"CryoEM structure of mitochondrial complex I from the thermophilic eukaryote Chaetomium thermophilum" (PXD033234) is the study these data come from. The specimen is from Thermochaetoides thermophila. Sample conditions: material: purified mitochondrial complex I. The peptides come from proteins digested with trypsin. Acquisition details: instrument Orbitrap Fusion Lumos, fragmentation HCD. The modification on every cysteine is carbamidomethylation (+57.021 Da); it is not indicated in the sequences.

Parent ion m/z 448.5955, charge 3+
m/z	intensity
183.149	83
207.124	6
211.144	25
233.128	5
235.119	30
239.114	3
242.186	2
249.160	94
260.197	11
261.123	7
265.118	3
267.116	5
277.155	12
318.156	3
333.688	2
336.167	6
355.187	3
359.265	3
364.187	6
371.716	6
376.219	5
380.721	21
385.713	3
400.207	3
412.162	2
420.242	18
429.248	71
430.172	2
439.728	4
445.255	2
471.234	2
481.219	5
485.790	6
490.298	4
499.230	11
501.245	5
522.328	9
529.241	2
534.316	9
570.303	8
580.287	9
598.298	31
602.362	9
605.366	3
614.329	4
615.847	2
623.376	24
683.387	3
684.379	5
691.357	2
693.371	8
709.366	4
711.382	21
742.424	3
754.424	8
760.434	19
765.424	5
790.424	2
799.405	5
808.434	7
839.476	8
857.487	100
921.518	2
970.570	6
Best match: IYPLPHTYVIK [confident]
PTMs: none; Molecular formula: C67H102N14O15; Theoretical neutral mass: 1342.7649 Da; Cleavages seen: 9 of 10; Organism: Chaetomium thermophilum; Measured neutral mass: 1342.765 Da; Order not fixed by the main ion series: I10-K11
Explained peaks:
183.149	83	PL-CO internal
207.124	6	PH-CO internal
211.144	25	PL internal
233.128	5	YP-CO internal
235.119	30	PH internal
239.114	3	HT internal
242.186	2	y2-H2O
249.160	94	a2
260.197	11	y2
261.123	7	YP internal
265.118	3	TY internal
267.116	5	?
277.155	12	b2
318.156	3	PHT-H2O internal
333.688	2	?
336.167	6	PHT internal
355.187	3	?
359.265	3	y3
364.187	6	TYV internal
371.716	6	y6-H2O++
376.219	5	?
380.721	21	y6++
385.713	3	?
400.207	3	?
412.162	2	?
420.242	18	y7-H2O++
429.248	71	y7++
430.172	2	?
439.728	4	?
445.255	2	PLPH internal
471.234	2	?
481.219	5	?
485.790	6	y8++
490.298	4	?
499.230	11	PHTY internal
501.245	5	HTYV internal
522.328	9	y4
529.241	2	?
534.316	9	y9++
570.303	8	?
580.287	9	?
598.298	31	PHTYV internal
602.362	9	?
605.366	3	y5-H2O
614.329	4	?
615.847	2	y10++
623.376	24	y5
683.387	3	?
684.379	5	?
691.357	2	?
693.371	8	?
709.366	4	PLPHTY internal
711.382	21	PHTYVI internal
742.424	3	y6-H2O
754.424	8	?
760.434	19	y6
765.424	5	?
790.424	2	?
799.405	5	?
808.434	7	?
839.476	8	y7-H2O
857.487	100	y7
921.518	2	?
970.570	6	y8